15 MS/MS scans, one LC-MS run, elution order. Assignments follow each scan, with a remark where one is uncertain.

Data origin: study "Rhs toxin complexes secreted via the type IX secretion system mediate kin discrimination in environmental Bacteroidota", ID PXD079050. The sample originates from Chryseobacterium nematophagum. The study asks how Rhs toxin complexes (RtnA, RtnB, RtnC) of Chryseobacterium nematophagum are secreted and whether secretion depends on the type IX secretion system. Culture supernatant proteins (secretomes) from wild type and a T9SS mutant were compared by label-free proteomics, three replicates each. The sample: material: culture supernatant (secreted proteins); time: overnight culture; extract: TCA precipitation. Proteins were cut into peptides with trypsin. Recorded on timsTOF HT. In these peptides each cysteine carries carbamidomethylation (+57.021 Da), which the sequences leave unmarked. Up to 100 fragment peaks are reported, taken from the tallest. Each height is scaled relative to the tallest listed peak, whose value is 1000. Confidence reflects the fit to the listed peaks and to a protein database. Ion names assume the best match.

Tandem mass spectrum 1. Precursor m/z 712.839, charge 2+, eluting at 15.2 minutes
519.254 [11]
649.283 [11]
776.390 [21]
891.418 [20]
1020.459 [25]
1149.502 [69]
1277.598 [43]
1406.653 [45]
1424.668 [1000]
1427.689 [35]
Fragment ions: b10 (1149.502), b9 (1020.459)
Suggested sequence: DIDEFSAELETR
P(correct): 60%
Measured neutral mass: 1423.663 Da

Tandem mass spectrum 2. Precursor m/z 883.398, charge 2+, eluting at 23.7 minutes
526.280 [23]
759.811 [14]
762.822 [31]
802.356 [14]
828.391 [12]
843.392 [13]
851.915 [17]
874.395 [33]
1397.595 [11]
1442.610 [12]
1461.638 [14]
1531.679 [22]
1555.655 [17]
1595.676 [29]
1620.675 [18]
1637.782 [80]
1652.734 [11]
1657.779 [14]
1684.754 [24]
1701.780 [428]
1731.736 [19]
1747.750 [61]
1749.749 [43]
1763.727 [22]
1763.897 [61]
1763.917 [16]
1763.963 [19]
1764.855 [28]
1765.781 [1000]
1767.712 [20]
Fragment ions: p (1765.781), p-H2O(2+) (874.395), y12(2+) (762.822), y13 (1595.676), b5 (526.280), y13-CH4SO (1531.679), b13(2+) (759.811), b7 (802.356)
Suggested sequence: GLAHFM(ox)EHM(ox)NFNGTK
P(correct): 90%
Mods: oxidation on M6 and oxidation on M9; Theoretical neutral mass: 1764.7712 Da; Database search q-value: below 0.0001; Measured neutral mass: 1764.781 Da

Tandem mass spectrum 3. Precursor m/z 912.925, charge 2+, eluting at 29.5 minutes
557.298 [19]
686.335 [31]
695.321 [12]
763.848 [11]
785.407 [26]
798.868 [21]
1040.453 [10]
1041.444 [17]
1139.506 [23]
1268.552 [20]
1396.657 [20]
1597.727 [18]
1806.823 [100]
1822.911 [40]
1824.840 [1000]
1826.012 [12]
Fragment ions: p (1824.840), b6 (686.335), b7 (785.407), y10 (1139.506), y14(2+) (798.868), y12 (1396.657), y11 (1268.552), b5 (557.298), y6 (695.321), y9 (1040.453)
Suggested sequence: EVAEKEVTDEMMTNAK
P(correct): 90%
Mods: none; Theoretical neutral mass: 1823.8281 Da; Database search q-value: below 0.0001; Measured neutral mass: 1823.835 Da

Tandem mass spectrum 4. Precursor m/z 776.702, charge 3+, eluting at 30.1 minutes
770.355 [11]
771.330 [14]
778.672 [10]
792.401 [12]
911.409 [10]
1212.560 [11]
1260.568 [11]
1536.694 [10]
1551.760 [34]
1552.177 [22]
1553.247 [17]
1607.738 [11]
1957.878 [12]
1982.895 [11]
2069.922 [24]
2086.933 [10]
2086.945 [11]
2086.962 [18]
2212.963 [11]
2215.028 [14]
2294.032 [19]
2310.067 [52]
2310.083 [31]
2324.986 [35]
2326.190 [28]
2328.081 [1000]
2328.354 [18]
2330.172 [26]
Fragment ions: p (2328.081), y18-NH3 (2069.922), y19 (2215.028), y7 (792.401), y11 (1212.560), b14 (1607.738), b17 (1982.895), b11 (1260.568), y16(2+) (911.409), b13 (1536.694), y18 (2086.933)
Suggested sequence: IQQHDDNKHGSFEAFIDGNR
P(correct): 90%
Mods: none; Theoretical neutral mass: 2327.0679 Da; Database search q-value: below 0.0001; Taxon: Chryseobacterium nematophagum; Measured neutral mass: 2327.084 Da

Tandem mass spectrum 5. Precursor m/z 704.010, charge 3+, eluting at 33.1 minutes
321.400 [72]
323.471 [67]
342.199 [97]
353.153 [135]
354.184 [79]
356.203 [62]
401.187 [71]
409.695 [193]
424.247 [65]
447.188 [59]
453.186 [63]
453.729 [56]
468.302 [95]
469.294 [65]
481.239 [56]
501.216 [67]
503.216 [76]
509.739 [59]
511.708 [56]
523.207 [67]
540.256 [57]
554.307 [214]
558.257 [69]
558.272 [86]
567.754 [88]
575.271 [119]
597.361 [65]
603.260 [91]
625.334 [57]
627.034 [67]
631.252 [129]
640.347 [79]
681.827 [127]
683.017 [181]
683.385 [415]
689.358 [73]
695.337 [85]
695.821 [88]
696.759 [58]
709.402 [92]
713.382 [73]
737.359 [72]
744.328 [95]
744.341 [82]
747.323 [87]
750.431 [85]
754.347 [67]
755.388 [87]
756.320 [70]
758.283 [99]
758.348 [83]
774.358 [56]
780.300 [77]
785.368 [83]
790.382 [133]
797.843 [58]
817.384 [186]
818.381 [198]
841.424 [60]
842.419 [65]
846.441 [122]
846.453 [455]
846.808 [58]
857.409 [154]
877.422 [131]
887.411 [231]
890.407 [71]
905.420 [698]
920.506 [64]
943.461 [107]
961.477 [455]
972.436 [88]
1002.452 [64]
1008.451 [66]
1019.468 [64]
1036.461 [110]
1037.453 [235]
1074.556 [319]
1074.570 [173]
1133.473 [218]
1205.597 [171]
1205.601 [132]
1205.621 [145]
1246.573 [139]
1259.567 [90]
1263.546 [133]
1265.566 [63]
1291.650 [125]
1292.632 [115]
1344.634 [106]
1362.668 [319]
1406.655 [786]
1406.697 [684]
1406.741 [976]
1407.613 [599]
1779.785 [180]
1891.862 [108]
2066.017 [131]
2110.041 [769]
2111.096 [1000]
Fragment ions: b8 (905.420), y8 (961.477), y6 (683.385), y9 (1074.556), b8-H2O (887.411), b7 (818.381), b7(2+) (409.695), b15 (1779.785), y10 (1205.597), b11-H2O (1246.573), b6(2+) (353.153), a8 (877.422), y7 (846.441), b10(2+) (575.271), y11 (1292.632), b9 (1036.461), y8-H2O (943.461), y6(2+) (342.199), y4 (468.302), b7-NH3(2+) (401.187), b15(2+) (890.407), b5 (558.257), int SMLD (447.188), b5-H2O (540.256), y8(2+) (481.239)
Suggested sequence: TGRENM(ox)LSMLDYSQHIAK
P(correct): 99%
Mods: oxidation on M6; Theoretical neutral mass: 2108.9983 Da; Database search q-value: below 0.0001; Taxon: Chryseobacterium nematophagum; Measured neutral mass: 2109.008 Da

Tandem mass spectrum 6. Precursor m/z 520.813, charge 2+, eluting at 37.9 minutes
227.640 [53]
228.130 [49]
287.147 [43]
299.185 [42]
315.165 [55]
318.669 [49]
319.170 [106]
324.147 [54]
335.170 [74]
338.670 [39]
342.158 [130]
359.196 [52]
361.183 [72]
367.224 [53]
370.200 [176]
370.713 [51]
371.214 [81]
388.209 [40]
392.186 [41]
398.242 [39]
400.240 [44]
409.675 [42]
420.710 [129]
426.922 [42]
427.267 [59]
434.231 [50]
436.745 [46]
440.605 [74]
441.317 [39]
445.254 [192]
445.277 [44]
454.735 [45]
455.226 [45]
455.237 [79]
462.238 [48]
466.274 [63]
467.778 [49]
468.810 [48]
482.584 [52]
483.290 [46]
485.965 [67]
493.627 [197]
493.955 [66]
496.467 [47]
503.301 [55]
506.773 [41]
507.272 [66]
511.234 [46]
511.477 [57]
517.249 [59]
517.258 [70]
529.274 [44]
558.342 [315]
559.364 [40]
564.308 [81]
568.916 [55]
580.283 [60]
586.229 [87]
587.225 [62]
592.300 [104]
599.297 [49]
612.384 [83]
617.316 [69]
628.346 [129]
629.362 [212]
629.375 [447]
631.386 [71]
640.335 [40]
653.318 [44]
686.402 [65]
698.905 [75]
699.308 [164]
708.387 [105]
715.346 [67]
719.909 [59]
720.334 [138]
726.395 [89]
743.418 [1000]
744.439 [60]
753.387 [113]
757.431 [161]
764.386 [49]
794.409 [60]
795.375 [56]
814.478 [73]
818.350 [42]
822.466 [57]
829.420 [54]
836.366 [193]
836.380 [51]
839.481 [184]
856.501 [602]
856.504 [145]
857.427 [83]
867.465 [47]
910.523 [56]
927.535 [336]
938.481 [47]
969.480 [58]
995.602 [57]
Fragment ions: y7 (743.418), y8 (856.501), y6 (629.375), y9 (927.535), y5 (558.342), y4 (445.254), y8-NH3 (839.481), y7-NH3 (726.395), b5-NH3 (466.274), y9-NH3 (910.523), b5 (483.290), int ALNV (398.242)
Suggested sequence: IALNALNVGR
P(correct): 99%
Mods: none; Theoretical neutral mass: 1039.6138 Da; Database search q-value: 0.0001; Measured neutral mass: 1039.611 Da

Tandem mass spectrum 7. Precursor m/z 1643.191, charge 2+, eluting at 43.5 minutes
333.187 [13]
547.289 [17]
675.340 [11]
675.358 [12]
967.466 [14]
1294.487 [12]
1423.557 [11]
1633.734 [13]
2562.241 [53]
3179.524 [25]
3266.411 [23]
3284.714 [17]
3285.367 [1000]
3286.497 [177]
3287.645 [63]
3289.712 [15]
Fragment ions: p (3285.367), y4 (547.289), y8 (967.466), y2 (333.187), b11 (1294.487), y6 (675.340), b12 (1423.557)
Suggested sequence: ITDECINCGACEPECPNNAIYEGAVDWK
P(correct): 60%
Measured neutral mass: 3284.367 Da

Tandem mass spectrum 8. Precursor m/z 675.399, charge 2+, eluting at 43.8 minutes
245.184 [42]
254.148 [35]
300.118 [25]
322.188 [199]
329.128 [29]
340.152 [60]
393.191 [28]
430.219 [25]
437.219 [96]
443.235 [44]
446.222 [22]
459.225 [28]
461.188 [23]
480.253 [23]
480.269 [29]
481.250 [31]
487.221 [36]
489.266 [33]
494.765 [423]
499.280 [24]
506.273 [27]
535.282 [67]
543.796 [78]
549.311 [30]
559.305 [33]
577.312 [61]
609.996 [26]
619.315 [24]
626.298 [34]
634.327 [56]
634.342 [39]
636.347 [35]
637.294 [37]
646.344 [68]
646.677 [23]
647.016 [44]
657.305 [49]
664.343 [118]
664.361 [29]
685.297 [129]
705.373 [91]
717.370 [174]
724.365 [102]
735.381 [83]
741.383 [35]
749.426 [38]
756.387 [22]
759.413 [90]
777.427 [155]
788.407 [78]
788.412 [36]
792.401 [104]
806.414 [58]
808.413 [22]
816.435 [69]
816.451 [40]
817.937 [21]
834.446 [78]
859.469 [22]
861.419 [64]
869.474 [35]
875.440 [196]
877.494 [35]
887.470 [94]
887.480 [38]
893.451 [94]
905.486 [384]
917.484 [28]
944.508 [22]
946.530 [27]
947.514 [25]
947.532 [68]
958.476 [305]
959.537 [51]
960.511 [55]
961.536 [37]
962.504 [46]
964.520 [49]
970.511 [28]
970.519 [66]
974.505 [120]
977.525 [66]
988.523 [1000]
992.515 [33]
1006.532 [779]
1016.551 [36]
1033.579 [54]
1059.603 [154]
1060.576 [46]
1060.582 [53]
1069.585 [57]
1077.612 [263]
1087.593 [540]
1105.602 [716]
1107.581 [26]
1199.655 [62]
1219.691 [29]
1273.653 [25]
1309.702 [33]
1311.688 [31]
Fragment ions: b10-H2O (988.523), b10 (1006.532), b11 (1105.602), b11-H2O (1087.593), b10-H2O(2+) (494.765), b9 (905.486), a11 (1077.612), b8 (777.427), b7 (664.343), b9-H2O (887.470), b8-H2O (759.413), b6 (577.312), int PAHSIQ (634.327), y2 (245.184), b3-H2O (254.148), a7 (636.347), a9 (877.494), b6-H2O (559.305), int PAHS (393.191), int PAHSI (506.273)
Suggested sequence: LSAPAHSIQTVIL
P(correct): 95%
Mods: none; Theoretical neutral mass: 1348.7715 Da; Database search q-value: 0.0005; Measured neutral mass: 1348.783 Da

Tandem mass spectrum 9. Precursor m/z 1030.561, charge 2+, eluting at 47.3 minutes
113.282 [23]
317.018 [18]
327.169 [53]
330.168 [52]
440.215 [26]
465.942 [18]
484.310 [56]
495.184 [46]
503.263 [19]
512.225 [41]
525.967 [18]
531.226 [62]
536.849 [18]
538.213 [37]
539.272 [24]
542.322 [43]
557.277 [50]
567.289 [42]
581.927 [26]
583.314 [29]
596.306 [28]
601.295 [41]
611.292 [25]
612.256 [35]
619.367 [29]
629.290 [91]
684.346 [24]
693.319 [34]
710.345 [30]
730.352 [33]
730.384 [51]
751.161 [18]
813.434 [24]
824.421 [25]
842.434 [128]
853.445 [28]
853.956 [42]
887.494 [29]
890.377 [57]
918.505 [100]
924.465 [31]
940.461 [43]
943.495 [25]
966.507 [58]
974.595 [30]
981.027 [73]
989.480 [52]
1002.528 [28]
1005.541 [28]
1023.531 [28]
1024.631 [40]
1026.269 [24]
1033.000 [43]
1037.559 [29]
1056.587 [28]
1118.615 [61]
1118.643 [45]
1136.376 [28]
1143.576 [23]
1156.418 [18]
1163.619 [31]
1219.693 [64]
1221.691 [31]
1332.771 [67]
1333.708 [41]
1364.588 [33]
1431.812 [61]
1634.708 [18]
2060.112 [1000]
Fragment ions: p (2060.112), y8 (918.505), b6 (629.290), y12 (1332.771), y11 (1219.693), y10 (1118.615), y13 (1431.812), y6-H2O (730.384), a6 (601.295), b6-NH3 (612.256), b9-H2O (924.465), b7-H2O (710.345), y5 (619.367), y16(2+) (887.494), b10-H2O (1037.559), y9 (1005.541), b8-NH3 (824.421), y4-NH3 (503.263)
Suggested sequence: TANDQVVITLSGLEVNMKK
P(correct): 90%
Mods: none; Theoretical neutral mass: 2059.0983 Da; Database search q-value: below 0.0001; Taxon: Chryseobacterium nematophagum; Measured neutral mass: 2059.107 Da

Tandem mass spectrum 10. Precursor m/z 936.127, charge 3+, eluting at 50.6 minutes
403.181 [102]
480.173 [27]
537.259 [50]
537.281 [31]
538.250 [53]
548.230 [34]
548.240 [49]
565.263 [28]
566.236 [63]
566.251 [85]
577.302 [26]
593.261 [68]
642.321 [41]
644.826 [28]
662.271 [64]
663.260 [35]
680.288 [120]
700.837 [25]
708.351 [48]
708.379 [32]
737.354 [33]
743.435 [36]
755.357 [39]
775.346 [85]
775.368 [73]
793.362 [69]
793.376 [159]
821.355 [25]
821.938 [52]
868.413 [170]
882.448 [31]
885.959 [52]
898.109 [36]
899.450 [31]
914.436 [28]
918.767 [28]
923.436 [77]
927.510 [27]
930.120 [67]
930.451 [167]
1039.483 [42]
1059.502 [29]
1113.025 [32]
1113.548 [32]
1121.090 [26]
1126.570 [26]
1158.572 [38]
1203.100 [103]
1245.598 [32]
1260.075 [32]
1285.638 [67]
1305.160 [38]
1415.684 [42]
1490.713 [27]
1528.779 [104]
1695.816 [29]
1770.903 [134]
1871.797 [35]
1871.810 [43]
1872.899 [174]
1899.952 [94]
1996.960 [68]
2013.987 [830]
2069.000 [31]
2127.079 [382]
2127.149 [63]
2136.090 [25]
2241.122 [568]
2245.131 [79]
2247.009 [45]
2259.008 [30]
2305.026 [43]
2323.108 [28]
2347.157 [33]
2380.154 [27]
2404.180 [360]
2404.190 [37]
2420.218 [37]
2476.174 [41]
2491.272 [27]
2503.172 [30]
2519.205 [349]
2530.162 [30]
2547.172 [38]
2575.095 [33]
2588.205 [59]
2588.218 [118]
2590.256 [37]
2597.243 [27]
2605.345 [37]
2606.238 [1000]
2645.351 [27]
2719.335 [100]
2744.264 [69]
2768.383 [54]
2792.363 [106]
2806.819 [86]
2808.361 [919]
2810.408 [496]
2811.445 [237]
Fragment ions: y23 (2606.238), y18 (2013.987), y20 (2241.122), y19 (2127.079), y21 (2404.180), y22 (2519.205), p-NH3(3+) (930.451), b7 (793.376), y16 (1770.903), b6 (680.288), y23-H2O (2588.218), y14 (1528.779), b4 (403.181), y24 (2719.335), y17 (1899.952), b5 (566.251), b7-H2O (775.368), y18-NH3 (1996.960), p-H2O(3+) (930.120), b6-H2O (662.271), a5 (538.250), y16(2+) (885.959), b5-H2O (548.240), y13(2+) (708.351), y13 (1415.684), b23 (2547.172), y7 (743.435), b6-NH3 (663.260), b23-NH3 (2530.162), int SDYN (480.173)
Suggested sequence: SLSDYNINEEIIEDGHSFNANALIK
P(correct): 99%
Mods: none; Theoretical neutral mass: 2805.3457 Da; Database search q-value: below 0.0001; Taxon: Chryseobacterium nematophagum; Measured neutral mass: 2805.359 Da

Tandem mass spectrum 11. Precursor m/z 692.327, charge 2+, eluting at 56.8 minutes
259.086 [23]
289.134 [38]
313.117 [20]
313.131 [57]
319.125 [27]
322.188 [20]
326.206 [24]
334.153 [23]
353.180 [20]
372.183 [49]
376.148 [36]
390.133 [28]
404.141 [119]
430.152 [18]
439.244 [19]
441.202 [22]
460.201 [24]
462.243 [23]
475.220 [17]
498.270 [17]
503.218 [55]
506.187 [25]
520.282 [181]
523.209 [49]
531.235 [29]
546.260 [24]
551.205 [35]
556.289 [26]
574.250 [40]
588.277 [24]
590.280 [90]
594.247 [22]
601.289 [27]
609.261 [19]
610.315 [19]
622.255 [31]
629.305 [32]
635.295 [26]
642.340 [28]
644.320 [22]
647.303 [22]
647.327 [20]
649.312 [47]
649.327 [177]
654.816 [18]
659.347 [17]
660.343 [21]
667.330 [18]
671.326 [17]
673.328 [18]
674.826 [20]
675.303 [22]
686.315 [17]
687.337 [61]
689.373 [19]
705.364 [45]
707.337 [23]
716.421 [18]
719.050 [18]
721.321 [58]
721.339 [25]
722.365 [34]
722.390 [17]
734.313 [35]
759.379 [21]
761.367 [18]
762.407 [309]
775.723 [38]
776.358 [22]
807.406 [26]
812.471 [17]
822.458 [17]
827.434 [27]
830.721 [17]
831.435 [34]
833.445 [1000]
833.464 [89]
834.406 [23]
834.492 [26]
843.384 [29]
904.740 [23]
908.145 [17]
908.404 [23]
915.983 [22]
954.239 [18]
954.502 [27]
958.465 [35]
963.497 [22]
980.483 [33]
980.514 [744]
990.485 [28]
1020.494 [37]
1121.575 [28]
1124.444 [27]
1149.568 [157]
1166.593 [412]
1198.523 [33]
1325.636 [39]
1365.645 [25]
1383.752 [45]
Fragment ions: y7 (833.445), y8 (980.514), y9 (1166.593), y6 (762.407), y4 (520.282), y5 (649.327), y9-NH3 (1149.568), b3 (404.141), int LEEM (503.218), a4 (523.209), a3 (376.148), b4 (551.205), b5 (622.255), int EEM (390.133), b9 (1124.444), int WF (334.153), a5 (594.247), y8-NH3 (963.497), y10-H2O(2+) (654.816)
Suggested sequence: GCWFALEEMIK
P(correct): 99%
Mods: only the fixed ones; Theoretical neutral mass: 1382.6363 Da; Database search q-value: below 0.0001; Taxon: Chryseobacterium nematophagum; Measured neutral mass: 1382.639 Da

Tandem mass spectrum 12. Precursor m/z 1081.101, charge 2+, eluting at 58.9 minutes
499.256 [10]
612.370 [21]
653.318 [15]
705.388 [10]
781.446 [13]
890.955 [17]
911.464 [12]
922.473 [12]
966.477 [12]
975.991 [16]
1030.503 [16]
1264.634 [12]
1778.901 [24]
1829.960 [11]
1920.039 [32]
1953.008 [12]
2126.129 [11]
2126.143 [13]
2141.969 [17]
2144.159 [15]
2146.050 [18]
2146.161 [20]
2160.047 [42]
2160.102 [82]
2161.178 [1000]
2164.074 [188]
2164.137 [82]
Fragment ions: p (2161.178), y18 (1920.039), b5 (612.370)
Suggested sequence: LQKLEEGDFDATILSLAGIK
P(correct): 60%
Measured neutral mass: 2160.187 Da

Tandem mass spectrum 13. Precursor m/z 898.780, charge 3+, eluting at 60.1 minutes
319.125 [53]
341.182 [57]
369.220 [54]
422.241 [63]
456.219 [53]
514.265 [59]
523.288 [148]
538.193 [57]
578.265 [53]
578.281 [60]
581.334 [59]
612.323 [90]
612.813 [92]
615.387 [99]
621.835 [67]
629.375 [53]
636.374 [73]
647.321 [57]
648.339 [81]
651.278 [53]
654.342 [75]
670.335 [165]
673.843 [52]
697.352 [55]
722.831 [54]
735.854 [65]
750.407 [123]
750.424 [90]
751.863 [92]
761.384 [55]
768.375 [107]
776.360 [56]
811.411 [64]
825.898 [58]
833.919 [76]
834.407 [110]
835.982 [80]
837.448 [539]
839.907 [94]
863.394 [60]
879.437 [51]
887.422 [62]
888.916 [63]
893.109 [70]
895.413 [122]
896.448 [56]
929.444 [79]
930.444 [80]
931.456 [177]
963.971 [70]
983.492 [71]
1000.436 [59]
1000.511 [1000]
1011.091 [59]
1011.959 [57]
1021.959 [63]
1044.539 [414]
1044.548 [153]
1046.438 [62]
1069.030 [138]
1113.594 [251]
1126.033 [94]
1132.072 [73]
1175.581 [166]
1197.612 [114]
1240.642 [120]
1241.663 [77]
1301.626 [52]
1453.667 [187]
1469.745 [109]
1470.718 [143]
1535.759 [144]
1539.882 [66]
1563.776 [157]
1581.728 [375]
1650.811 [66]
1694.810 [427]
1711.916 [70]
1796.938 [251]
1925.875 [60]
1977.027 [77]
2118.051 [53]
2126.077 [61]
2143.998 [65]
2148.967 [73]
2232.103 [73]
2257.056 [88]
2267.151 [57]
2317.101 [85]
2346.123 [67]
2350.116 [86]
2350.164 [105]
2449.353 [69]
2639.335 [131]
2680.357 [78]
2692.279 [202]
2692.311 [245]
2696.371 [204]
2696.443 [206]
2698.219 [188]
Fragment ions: y9 (1000.511), y8 (837.448), b14 (1694.810), b9 (1044.539), b13 (1581.728), y10 (1113.594), b12 (1453.667), b8 (931.456), b10 (1175.581), y12-NH3(2+) (670.335), y5 (523.288), y18(2+) (1069.030), y7 (750.407), y11-NH3(2+) (612.813), y13-NH3(2+) (751.863), y11-H2O(2+) (612.323), b15(2+) (929.444), y11 (1241.663), y6 (636.374), y9-NH3 (983.492), p-NH3(3+) (893.109), y16(2+) (963.971), y4 (422.241), b9-NH3(2+) (514.265), y14(2+) (825.898)
Suggested sequence: GEDQKPLYLMYDQIYSNLTFGAK
P(correct): 99%
Mods: none; Theoretical neutral mass: 2693.3047 Da; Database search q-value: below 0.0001; Taxon: Chryseobacterium nematophagum; Measured neutral mass: 2693.318 Da

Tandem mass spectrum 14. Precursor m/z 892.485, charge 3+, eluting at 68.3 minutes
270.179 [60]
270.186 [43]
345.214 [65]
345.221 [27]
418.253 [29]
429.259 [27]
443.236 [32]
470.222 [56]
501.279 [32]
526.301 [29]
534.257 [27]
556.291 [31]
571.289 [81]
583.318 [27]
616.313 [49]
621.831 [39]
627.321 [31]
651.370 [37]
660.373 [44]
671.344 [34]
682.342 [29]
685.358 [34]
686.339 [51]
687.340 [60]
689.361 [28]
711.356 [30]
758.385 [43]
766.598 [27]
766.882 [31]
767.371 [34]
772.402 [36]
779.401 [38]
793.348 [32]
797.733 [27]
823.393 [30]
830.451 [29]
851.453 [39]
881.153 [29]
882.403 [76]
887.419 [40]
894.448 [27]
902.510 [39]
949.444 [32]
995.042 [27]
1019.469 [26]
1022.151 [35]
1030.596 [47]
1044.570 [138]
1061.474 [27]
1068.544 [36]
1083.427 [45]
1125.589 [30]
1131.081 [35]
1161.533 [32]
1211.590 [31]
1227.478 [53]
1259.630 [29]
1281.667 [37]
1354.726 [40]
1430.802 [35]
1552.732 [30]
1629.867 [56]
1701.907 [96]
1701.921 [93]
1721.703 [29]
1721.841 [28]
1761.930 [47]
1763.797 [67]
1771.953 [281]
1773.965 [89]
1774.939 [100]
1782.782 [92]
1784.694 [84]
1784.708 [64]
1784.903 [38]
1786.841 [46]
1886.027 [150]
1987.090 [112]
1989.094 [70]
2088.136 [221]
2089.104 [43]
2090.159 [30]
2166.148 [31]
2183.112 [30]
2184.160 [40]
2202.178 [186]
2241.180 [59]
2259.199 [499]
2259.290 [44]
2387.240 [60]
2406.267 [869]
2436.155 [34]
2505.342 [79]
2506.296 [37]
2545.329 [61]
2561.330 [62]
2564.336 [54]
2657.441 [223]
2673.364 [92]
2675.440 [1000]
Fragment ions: p (2675.440), y23 (2406.267), y22 (2259.199), y20 (2088.136), y21 (2202.178), y18 (1886.027), y20(2+) (1044.570), y19 (1987.090), y16 (1701.907), b18 (1773.965), b6-NH3 (571.289), y24 (2505.342), y3 (345.214), y25-NH3 (2545.329), b3 (270.179), y22-H2O (2241.180), y9 (1030.596), y6 (660.373), y21-H2O (2184.160), y16(2+) (851.453), y8 (902.510), y12(2+) (651.370), y25(2+) (1281.667), b8-H2O (772.402), y13 (1430.802), b7-H2O (671.344), y8-NH3(2+) (443.236), b7 (689.361)
Suggested sequence: IGVFGNTTLAAAEETGLKIELMAPTK
P(correct): 99%
Mods: none; Theoretical neutral mass: 2674.4252 Da; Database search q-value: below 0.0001; Taxon: Chryseobacterium nematophagum; Measured neutral mass: 2674.433 Da

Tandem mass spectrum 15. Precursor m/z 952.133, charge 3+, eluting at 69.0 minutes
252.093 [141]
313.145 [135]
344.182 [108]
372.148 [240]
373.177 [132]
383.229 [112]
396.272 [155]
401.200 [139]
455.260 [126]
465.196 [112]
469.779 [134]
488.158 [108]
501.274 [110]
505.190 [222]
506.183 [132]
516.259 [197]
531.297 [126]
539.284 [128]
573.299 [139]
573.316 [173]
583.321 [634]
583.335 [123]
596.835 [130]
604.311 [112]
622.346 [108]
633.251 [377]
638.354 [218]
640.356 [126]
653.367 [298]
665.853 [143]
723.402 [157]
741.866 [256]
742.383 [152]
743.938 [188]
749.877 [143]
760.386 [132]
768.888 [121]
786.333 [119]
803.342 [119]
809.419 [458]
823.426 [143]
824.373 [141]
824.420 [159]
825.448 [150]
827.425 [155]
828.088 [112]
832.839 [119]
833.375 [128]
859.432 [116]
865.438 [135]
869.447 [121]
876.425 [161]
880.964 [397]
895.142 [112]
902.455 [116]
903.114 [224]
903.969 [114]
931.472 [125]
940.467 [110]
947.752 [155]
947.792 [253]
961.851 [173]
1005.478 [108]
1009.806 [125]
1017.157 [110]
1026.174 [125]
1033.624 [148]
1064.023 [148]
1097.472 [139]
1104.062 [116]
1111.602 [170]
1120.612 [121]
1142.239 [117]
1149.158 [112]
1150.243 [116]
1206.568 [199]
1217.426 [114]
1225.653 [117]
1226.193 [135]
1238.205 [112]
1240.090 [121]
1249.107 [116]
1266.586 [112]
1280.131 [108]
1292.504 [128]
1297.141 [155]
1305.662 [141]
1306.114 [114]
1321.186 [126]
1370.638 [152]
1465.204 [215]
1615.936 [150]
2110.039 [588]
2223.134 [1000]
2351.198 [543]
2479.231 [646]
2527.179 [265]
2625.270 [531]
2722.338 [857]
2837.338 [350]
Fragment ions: b19 (2223.134), b23 (2722.338), b21 (2479.231), b18 (2110.039), b20 (2351.198), b15(2+) (880.964), b14(2+) (824.420), b22(2+) (1297.141)
Suggested sequence: VMVDLEDEKKAFEIIDSFLQQNEN
P(correct): 90%
Mods: none; Theoretical neutral mass: 2853.3742 Da; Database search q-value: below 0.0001; Taxon: Chryseobacterium nematophagum; Measured neutral mass: 2853.377 Da